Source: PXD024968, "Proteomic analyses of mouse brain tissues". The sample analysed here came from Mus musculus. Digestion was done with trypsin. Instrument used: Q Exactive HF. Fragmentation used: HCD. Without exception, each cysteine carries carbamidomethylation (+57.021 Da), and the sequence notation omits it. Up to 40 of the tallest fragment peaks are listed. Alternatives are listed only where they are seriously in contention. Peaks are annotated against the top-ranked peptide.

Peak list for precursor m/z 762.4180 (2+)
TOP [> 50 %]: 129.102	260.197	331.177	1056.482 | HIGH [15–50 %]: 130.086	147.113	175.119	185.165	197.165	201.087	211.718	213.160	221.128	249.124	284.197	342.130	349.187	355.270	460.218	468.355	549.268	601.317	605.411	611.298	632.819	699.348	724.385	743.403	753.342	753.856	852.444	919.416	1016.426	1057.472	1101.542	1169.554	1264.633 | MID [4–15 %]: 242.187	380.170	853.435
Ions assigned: y1-18 = 129.102, y1-17 = 130.086, y1 = 147.113, b2 = 242.187, y2 = 260.197, int(PED) = 342.130, b3 = 355.270, y8^2 = 460.218, b4 = 468.355, y5 = 601.317, b5 = 605.411, b11^2 = 632.819, y8 = 919.416, y9 = 1056.482, y10 = 1169.554, b11 = 1264.633
Best hit: KLIIHGCTPEDIK, 0.99
Mods: only the fixed ones; Formula: C67H114N18O20S; Error: +2.4 ppm; Bond coverage: 7 of 12; Taxon: Mus musculus; Residues whose order the peaks leave open: K1-L2, G6-T8, P9-D11